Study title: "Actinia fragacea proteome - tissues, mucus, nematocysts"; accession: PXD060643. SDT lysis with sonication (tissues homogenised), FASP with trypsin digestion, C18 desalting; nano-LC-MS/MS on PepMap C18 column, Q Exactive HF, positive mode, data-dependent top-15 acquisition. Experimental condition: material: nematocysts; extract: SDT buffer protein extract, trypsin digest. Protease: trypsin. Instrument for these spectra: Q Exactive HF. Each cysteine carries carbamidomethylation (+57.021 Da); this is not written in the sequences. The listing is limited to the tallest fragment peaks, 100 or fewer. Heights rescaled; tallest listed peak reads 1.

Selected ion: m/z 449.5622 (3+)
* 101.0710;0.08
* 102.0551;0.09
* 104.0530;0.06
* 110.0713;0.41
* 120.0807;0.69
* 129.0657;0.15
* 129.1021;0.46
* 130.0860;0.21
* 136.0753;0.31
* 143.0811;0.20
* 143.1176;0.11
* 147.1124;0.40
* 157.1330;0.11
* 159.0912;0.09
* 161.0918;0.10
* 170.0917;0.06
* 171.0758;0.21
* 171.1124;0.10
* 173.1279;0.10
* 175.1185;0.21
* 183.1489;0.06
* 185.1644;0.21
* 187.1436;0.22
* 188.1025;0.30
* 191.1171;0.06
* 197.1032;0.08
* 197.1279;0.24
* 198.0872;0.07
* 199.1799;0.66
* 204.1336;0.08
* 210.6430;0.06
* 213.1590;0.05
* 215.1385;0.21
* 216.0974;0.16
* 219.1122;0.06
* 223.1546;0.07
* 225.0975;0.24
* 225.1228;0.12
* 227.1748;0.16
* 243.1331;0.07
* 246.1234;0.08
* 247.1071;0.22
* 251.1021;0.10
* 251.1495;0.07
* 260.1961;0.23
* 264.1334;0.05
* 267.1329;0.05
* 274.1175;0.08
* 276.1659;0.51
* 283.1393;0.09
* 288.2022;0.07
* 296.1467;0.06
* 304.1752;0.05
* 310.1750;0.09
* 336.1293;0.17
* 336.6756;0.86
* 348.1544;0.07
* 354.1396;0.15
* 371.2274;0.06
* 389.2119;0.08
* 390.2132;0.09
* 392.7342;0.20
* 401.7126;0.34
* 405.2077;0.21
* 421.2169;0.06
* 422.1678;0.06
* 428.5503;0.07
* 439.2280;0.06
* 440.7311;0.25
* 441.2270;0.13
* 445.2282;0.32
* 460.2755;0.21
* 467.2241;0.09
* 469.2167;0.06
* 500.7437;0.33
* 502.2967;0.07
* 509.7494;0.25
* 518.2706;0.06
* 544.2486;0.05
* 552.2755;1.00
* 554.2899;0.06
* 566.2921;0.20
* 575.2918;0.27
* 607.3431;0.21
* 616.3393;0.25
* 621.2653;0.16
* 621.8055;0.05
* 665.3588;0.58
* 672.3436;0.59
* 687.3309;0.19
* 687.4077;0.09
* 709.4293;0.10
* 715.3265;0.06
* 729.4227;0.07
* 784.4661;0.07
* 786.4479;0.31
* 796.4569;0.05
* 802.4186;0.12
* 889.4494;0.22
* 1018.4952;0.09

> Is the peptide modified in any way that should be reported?
No, there is none to report.

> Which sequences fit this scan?
NTLESHIFETR (prob. 0.99)

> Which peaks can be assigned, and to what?
102.0551 -> immonium E, 110.0713 -> immonium H, 120.0807 -> immonium F, 175.1185 -> y1+, 188.1025 -> a2+, 198.0872 -> b2-H2O+, 216.0974 -> b2+, 276.1659 -> y2+, 336.1293 -> internal-ESH-H2O, 354.1396 -> internal-ESH, 401.7126 -> y6++, 405.2077 -> y3+, 445.2282 -> y7++, 467.2241 -> internal-LESH, 500.7437 -> y8-H2O++, 509.7494 -> y8++, 552.2755 -> y4+, 566.2921 -> y9++, 665.3588 -> y5+, 802.4186 -> y6+, 889.4494 -> y7+, 1018.4952 -> y8+
Probably mixed in: LGINLNAGK, charge 2, m/z 450.27; its peaks: 147.1124 -> y1+, 171.1124 -> b2+, 204.1336 -> y2+, 389.2119 -> y4+, 502.2967 -> y5+, 616.3393 -> y6+, 729.4227 -> y7+, 786.4479 -> y8+